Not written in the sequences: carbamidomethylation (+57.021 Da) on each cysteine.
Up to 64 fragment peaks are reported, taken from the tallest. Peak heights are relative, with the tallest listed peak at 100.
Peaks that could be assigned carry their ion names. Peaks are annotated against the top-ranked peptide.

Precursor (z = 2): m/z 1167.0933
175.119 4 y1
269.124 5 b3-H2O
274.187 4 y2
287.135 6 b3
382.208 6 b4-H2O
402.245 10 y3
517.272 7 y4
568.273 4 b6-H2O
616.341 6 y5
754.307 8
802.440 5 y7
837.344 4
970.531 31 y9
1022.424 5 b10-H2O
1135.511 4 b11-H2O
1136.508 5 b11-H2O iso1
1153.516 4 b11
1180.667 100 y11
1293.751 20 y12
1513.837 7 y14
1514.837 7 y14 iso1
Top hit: GQTIADSM(+15.99)GYIPLPASVVDQVR
How sure: near certain, 99%
Could also be: nothing close
Modifications: oxidation on M8
Molecular formula: C101H165N27O34S
Precursor error: -0.5 ppm
Bonds covered: 11 of 21
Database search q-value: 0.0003
Measured neutral mass: 2332.172 Da
Order not fixed by the main ion series: G1-T3, I4-M8, G9-Y10, P12-L13, P14-A15, S16-V17

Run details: Recorded for this sample: material: biological traces on historical clothing; extract: SDS-PAGE single band, trypsin digest. The protein sample was treated with trypsin for digestion. Data acquired on Orbitrap Astral.